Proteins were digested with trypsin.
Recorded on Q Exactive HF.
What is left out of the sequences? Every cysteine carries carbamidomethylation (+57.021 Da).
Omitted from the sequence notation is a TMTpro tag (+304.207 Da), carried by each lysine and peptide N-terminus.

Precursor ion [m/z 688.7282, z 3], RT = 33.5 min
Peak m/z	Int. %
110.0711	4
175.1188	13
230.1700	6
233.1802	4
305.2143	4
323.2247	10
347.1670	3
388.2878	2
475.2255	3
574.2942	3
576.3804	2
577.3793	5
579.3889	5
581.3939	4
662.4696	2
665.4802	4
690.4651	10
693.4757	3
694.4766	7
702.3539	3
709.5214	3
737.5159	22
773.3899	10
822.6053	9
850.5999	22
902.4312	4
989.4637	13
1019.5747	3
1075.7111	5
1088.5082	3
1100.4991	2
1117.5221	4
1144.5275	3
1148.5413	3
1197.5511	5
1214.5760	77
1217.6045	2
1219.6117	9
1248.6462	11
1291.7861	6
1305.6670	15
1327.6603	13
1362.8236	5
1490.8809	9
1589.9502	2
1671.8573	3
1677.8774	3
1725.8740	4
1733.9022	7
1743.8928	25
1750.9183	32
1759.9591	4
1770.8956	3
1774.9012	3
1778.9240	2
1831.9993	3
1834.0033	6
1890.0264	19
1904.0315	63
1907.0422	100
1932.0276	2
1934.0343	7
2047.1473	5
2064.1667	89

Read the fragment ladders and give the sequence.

With m/z 688.7282 and charge 3+, the precursor has a neutral mass of 2063.163 Da.

For the y series, read from the C-terminus and start from water plus a proton (19.018):
y1 175.1188: +156.1010 = R
y3 347.1670: +172.0482 = a gap that could be D + G
y4 475.2255: +128.0585 = Q
y5 574.2942: +99.0687 = V
y6 702.3539: +128.0597 = Q
y7 773.3899: +71.0360 = A
y8 902.4312: +129.0413 = E
y9 989.4637: +87.0325 = S
y10 1117.5221: +128.0584 = Q
y11 1214.5760: +97.0539 = P
y12 1327.6603: +113.0843 = L/I
Intact peptide (MH+) less the final y ion: 736.51 = K(+304.21) with the terminal +304.21

b ions: N-terminus first, starting mass one proton (1.007):
b1 737.5159: +736.5086 = K(+304.21) with the terminal +304.21
b2 850.5999: +113.0840 = L/I
b4 1075.7111: +225.1112 = a gap that could be P + Q
b6 1291.7861: +216.0750 = a gap that could be D + T, or E + S
b7 1362.8236: +71.0375 = A
b8 1490.8809: +128.0573 = Q
b9 1589.9502: +99.0693 = V

So far the sequence reads KLPQSEAQVQ[172.0482 Da]R, with masses in place of the unread parts. L is written for L/I.

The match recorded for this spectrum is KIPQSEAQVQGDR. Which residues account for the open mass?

172.0482 = GD (calculated 172.048)
The whole peptide comes to 2063.162 Da, against 2063.163 measured.

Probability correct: 99%
Fragment matches: 175.1188 is y1, 305.2143 is whole tag, 347.1670 is y3, 475.2255 is y4, 574.2942 is y5, 702.3539 is y6, 709.5214 is a1, 737.5159 is b1, 773.3899 is y7, 822.6053 is a2, 850.5999 is b2, 902.4312 is y8, 989.4637 is y9, 1075.7111 is b4, 1100.4991 is y10-NH3, 1117.5221 is y10, 1197.5511 is y11-NH3, 1214.5760 is y11, 1291.7861 is b6, 1327.6603 is y12, 1362.8236 is b7, 1490.8809 is b8, 1589.9502 is b9, 2064.1667 is precursor